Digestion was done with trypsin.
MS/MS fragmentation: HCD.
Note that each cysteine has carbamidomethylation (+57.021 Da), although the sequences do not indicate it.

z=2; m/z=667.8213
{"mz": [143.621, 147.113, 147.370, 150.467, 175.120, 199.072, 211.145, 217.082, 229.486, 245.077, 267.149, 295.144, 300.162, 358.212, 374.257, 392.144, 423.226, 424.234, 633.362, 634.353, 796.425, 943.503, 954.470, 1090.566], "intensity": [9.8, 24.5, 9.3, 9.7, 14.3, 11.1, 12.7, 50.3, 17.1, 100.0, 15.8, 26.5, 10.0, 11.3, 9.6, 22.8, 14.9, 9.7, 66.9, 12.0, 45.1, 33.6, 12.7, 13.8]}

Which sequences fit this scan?
DEFFYPLFEK
Chance of being right: 0.99

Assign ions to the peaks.
245.077 is b2; 633.362 is y5; 217.082 is a2; 796.425 is y6; 943.503 is y7; 295.144 is int. FF; 147.113 is y1; 392.144 is b3; 267.149 is int. FF-CO; 423.226 is y3; 1090.566 is y8; 211.145 is int. PL; 358.212 is int. PLF

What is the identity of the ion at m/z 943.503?
Assignment for m/z 943.503: y7, i.e. the last 7 residues (FYPLFEK), charge 1+.